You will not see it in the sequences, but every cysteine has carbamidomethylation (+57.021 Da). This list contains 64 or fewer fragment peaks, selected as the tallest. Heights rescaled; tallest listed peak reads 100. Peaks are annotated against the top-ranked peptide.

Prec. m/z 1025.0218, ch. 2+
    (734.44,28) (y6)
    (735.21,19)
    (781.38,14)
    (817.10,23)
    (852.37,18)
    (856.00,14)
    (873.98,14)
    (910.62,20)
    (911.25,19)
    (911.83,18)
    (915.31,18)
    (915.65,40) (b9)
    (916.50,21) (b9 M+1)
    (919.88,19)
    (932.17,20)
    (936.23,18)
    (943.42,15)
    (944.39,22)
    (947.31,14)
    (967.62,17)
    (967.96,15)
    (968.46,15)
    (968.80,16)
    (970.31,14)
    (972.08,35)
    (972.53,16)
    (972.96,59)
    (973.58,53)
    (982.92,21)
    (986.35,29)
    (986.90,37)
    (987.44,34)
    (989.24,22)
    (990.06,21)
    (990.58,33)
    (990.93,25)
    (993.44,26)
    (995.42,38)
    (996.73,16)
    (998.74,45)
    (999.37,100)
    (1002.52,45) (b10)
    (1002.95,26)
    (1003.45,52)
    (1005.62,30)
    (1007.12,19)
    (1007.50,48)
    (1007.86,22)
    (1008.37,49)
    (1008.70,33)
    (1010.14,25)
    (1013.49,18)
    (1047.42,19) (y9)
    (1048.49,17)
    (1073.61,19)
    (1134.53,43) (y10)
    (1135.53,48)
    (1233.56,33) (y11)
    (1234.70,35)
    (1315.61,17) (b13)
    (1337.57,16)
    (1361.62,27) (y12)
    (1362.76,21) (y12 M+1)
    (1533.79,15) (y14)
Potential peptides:
1. FVVGLGDKVSPTDIEEGMR, 90%
Formula: C89H145N23O30S
Monoisotopic mass: 2048.0248 Da
Precursor error: +2.1 ppm
Explained intensity: 18%
Bond coverage: 6 of 18
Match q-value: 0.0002
Protein: 26S proteasome regulatory subunit 7 homolog A (RPT1A, Q9SSB5)
Organism: Arabidopsis thaliana
Observed mass: 2048.029 Da
Residues whose order the peaks leave open: F1-L5, G6-D7, P11-D13, I14-R19

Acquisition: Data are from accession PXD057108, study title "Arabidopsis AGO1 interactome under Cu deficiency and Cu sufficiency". The sample material stems from Arabidopsis thaliana. Sample conditions: strain: Col-0; material: seedlings; time: 12 days growth; extract: Strep-Tactin affinity purification of TST-AGO1 complexes. enzyme=trypsin. Spectra from Orbitrap Fusion, fragmentation method CID. Low-resolution MS/MS; allow 0.5 m/z on fragment masses.